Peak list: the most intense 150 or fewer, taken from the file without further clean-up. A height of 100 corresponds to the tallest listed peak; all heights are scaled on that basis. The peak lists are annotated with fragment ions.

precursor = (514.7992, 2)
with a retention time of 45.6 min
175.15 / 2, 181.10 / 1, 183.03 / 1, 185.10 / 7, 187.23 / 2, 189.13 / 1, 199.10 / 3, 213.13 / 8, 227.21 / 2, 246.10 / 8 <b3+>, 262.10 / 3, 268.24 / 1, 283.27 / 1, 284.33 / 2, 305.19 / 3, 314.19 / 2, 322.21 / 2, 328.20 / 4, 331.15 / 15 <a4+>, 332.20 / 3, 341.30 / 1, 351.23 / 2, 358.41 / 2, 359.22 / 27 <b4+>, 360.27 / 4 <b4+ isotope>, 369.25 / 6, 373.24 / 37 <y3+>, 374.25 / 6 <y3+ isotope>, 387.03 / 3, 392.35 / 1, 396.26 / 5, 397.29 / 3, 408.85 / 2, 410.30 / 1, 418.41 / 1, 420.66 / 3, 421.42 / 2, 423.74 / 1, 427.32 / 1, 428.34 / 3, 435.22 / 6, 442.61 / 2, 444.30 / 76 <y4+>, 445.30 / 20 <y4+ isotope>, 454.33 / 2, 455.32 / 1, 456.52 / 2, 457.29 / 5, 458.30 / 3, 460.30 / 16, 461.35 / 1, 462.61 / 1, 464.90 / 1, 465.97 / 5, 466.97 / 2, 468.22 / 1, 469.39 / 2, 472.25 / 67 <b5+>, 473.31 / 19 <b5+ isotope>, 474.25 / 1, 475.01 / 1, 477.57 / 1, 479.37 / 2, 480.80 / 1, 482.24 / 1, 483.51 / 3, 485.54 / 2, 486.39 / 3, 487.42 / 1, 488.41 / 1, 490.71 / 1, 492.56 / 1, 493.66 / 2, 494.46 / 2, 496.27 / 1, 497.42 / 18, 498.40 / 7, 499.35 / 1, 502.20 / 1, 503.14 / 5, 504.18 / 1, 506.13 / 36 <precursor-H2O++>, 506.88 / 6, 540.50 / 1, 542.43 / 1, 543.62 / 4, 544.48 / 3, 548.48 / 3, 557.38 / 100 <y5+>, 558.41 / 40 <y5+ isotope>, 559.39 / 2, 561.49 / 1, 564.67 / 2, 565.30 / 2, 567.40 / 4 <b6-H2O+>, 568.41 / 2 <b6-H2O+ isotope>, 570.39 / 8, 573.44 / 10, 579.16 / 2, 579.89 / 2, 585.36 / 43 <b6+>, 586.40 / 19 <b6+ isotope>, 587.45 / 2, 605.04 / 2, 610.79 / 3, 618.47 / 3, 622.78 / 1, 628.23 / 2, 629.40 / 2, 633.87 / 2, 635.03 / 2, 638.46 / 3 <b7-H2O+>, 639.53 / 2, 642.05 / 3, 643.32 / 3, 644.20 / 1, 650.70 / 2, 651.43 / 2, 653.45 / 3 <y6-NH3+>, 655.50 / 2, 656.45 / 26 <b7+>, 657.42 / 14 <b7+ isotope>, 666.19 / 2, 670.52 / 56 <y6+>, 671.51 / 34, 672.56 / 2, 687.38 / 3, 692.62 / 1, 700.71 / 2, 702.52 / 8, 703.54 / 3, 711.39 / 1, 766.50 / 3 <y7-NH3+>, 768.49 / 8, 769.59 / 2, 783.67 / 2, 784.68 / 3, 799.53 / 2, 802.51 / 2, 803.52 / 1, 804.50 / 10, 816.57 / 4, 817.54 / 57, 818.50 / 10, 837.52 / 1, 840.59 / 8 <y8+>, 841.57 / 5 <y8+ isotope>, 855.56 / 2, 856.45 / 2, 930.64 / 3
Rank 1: GMGLILAPTR
Probability: 99%
Elemental formula: C45H81N13O12S
Theoretical neutral mass: 1027.5848 Da
Precursor error: -1.0 ppm
Backbone bonds with an ion: 6 of 9

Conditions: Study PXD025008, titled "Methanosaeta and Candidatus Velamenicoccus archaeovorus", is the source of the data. Protein digestion was performed with trypsin. The instrument in this experiment was LTQ Orbitrap Velos; ions were fragmented by CID. Low-resolution MS/MS; allow 0.5 m/z on fragment masses.